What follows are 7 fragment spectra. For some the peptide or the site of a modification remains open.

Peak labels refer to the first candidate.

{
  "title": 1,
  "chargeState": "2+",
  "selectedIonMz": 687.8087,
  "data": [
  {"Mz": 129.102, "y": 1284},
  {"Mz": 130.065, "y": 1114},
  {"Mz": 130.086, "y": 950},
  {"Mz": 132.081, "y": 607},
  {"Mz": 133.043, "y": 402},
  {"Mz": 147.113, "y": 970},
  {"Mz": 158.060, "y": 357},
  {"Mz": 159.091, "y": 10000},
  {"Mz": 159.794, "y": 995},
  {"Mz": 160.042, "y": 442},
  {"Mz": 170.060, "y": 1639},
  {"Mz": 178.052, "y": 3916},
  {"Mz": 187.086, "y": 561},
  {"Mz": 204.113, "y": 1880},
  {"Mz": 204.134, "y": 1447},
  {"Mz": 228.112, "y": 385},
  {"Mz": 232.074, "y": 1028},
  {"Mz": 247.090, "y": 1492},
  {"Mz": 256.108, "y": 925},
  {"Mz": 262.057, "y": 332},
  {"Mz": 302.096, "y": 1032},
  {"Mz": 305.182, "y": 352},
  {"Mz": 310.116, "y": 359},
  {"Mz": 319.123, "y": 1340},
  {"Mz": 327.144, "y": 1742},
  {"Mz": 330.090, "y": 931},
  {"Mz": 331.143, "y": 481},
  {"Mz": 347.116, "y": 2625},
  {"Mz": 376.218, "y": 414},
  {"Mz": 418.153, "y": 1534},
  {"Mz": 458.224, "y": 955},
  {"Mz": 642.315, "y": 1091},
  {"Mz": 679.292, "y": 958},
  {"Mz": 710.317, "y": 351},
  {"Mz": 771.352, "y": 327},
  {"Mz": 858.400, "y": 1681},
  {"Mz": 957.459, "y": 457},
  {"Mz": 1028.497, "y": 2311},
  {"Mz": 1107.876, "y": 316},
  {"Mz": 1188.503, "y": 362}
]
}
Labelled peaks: -
Top candidate: none found

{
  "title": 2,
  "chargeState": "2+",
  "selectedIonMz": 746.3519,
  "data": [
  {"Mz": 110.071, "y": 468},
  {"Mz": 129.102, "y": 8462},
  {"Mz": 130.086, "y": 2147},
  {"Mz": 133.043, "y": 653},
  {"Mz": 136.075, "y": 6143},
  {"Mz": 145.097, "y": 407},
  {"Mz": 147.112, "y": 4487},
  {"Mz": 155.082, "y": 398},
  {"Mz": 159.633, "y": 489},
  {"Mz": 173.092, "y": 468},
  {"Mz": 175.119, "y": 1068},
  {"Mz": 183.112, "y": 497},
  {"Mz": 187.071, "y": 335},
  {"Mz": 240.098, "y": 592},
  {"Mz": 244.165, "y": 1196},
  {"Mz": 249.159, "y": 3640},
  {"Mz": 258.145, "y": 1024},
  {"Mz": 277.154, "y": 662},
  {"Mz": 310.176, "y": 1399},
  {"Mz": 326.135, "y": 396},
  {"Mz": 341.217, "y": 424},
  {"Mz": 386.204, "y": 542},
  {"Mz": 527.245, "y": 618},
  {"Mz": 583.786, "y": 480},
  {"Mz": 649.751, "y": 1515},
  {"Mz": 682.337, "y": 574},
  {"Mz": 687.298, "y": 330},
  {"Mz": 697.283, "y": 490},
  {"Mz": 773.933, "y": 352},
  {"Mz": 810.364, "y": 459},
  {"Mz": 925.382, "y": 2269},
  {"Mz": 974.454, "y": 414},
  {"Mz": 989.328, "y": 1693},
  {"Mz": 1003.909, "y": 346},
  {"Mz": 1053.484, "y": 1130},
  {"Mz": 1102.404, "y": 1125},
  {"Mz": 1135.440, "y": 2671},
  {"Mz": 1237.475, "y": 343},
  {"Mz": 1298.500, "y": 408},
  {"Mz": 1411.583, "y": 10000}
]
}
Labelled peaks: y1-H2O (129.102), y1-NH3 (130.086), immonium Y (136.075), y1 (147.112), y2-NH3 (258.145), int(VD[Dehydrated]L) (310.176), b3 (326.135), y3-NH3 (386.204), y8++ (527.245), y9++ (583.786), b6 (682.337), y6 (810.364), y7 (925.382), b8 (974.454), y8 (1053.484)
Top candidate: EVD[Dehydrated]LKDYEDQQK
How sure: 0.65
Runners-up: E[Dehydrated]VDLKDYEDQQK [0.25]
Localization is not certain.
Protein: Fibrinogen alpha chain (FGA, P02671)

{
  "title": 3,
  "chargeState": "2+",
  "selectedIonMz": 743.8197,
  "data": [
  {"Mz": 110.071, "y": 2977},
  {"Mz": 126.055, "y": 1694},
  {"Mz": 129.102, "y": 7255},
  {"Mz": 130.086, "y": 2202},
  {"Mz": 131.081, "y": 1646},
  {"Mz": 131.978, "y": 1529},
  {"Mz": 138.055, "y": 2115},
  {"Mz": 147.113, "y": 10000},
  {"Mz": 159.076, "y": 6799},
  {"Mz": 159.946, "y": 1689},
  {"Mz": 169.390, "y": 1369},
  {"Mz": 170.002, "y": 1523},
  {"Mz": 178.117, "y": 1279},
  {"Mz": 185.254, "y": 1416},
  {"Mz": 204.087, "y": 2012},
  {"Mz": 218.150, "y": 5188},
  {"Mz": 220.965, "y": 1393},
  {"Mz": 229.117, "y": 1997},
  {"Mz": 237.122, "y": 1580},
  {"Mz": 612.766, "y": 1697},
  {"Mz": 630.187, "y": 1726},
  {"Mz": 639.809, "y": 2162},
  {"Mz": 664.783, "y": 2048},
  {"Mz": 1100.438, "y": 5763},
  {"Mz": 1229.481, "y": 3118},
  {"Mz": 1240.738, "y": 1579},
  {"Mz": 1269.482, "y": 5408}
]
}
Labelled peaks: y1-H2O (129.102), y1-NH3 (130.086), a2 (131.081), y1 (147.113), b2 (159.076), y2 (218.150), int(VE) (229.117), y12++ (664.783), y10 (1100.438), y11 (1229.481), b12 (1269.482)
Top candidate: SAVEEMEAEEAAAK plus a sodium ion in place of a proton (+21.982 Da), site not determined
How sure: 0.40
Runners-up: something else [0.60]

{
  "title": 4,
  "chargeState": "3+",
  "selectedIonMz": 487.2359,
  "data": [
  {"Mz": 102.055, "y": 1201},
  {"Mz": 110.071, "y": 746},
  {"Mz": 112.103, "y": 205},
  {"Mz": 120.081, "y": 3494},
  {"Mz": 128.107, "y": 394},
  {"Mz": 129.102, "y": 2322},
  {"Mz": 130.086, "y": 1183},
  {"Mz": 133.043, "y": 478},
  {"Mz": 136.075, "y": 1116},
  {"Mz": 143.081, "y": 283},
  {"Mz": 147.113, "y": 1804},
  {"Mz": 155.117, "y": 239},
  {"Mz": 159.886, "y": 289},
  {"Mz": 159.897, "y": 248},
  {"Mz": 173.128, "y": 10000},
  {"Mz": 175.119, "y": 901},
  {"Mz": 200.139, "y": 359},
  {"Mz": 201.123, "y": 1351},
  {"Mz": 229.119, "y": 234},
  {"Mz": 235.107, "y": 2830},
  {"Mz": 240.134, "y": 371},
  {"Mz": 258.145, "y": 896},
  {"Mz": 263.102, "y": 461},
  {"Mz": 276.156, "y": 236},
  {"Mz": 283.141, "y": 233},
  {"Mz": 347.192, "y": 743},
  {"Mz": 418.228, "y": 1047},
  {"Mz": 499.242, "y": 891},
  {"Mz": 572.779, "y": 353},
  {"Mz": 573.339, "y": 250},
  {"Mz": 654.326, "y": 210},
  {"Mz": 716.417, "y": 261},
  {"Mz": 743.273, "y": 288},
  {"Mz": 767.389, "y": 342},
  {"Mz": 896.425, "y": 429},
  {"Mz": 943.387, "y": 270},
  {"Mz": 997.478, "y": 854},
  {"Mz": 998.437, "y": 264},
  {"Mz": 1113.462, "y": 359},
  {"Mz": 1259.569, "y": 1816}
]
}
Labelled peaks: immonium E (102.055), immonium F (120.081), y1-H2O (129.102), y1-NH3 (130.086), int(AA) (143.081), y1 (147.113), a2 (173.128), b2 (201.123), int(LD) (229.119), int(DF-CO) (235.107), y2-H2O (258.145), int(DF) (263.102), y2 (276.156), y3 (347.192), y4 (418.228), y9++ (499.242), y10++ (572.779), y7 (767.389), y8 (896.425), b8 (943.387), y9 (997.478), y11 (1259.569)
Top candidate: SLDFTELDVAAEK + a sodium ion in place of a proton (+21.982 Da) (site open)
How sure: 0.90
Runners-up: n/a
Protein: Angiotensinogen (AGT, P01019)

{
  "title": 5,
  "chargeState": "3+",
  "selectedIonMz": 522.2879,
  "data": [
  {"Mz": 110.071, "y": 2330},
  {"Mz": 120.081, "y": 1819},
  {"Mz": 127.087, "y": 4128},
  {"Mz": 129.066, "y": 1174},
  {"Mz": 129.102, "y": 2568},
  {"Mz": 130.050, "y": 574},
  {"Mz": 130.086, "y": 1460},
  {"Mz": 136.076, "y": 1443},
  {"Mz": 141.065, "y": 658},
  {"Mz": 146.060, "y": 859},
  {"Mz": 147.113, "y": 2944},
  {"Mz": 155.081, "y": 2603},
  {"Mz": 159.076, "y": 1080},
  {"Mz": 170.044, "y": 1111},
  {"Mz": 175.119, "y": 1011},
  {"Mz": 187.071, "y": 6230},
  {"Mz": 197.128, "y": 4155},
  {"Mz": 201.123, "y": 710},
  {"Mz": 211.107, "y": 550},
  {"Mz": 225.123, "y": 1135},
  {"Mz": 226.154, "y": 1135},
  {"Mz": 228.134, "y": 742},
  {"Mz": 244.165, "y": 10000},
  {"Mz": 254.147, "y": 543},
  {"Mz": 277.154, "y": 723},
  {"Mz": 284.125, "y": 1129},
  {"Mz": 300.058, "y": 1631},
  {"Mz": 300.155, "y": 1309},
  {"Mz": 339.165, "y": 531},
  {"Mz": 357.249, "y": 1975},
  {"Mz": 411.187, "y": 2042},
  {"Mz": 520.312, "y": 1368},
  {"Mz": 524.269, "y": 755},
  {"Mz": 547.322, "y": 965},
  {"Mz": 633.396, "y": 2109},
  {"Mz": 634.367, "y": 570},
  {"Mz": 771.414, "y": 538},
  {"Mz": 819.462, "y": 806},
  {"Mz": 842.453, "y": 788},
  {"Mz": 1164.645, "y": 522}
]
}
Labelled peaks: immonium H (110.071), a2 (127.087), y1-H2O (129.102), y1-NH3 (130.086), y1 (147.113), b2 (155.081), b3 (284.125), y4 (547.322), y6 (771.414), y7 (842.453), y10-H2O (1164.645)
Top candidate: GPEVQLVAHSPW[Trp->Kynurenin]LK
How sure: 0.85
Runners-up: something else [0.15]
PTMs: oxidation to kynurenine on W12
Mass error: +0.6 ppm

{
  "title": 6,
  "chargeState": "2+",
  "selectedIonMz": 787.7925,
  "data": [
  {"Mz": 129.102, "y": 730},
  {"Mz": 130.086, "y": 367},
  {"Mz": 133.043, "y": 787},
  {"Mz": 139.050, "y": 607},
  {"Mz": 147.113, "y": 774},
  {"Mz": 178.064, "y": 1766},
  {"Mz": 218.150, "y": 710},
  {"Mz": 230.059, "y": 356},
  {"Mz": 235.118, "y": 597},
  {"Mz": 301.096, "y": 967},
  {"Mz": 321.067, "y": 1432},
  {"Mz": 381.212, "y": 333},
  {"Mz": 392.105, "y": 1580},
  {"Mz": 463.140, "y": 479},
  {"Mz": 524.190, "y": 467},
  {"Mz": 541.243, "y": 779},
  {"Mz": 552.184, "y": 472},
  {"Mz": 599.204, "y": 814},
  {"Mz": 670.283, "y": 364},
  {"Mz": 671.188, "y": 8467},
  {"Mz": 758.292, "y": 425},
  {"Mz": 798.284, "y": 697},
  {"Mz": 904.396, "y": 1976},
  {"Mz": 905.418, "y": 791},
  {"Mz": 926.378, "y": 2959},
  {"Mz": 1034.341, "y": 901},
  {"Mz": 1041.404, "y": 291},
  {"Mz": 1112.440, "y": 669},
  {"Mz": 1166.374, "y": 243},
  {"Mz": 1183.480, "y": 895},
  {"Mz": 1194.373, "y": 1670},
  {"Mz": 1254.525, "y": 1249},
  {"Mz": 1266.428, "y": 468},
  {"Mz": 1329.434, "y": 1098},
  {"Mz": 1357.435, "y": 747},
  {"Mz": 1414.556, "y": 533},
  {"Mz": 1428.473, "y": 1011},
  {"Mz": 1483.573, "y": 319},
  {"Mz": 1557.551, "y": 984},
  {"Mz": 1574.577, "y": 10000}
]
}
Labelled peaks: y1-H2O (129.102), y1-NH3 (130.086), a1 (133.043), y1 (147.113), y2 (218.150), int(PH) (235.118), b2 (321.067), y3 (381.212), b3 (392.105), b4 (463.140), int(PHEC[Carbamidomethyl]) (524.190), y4 (541.243), y5 (670.283), b6 (671.188), int(PHEC[Carbamidomethyl]YA) (758.292), y7 (904.396), b9 (1034.341), y8 (1041.404), y9 (1112.440), a10 (1166.374), y10 (1183.480), b10 (1194.373), y11 (1254.525), a11 (1329.434), b11 (1357.435), y12 (1414.556), b12 (1428.473), p (1574.577)
Top candidate: C[Carbamidomethyl]C[Carbamidomethyl]AAADPHEC[Carbamidomethyl]YAK and a sodium ion in place of a proton (+21.982 Da), position not fixed by the fragments
How sure: 0.90
Runners-up: n/a
Protein: Albumin (ALB, P02768)

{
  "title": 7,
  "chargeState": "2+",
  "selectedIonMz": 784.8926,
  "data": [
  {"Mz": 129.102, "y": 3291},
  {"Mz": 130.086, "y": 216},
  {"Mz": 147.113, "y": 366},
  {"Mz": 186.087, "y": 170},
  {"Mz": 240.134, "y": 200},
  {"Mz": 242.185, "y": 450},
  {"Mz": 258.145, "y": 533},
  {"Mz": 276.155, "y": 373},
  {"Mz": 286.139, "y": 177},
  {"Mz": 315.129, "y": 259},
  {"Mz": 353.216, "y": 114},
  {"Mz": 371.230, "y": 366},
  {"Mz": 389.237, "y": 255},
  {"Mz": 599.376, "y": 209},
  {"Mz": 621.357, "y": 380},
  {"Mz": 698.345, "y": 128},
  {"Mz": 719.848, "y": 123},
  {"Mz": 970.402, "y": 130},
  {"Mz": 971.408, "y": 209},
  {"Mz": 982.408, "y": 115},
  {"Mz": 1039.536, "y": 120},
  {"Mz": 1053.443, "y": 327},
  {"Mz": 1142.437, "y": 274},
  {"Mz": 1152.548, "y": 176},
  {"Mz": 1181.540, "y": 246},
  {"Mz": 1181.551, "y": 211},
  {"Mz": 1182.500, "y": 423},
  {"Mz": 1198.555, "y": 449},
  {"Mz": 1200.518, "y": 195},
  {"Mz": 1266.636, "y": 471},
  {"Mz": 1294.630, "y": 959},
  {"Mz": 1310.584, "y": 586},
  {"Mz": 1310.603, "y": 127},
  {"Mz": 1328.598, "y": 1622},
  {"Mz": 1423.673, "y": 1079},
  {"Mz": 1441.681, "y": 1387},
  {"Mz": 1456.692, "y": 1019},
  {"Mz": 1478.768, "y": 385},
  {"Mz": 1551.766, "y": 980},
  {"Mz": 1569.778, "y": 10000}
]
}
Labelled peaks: -
Top candidate: unassigned

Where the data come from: Origin (species): Homo sapiens. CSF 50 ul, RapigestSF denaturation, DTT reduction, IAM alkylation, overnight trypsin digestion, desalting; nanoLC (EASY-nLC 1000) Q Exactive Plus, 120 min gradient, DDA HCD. Enzyme: trypsin. Charge deconvolution was applied to those fragments whose charge was readable.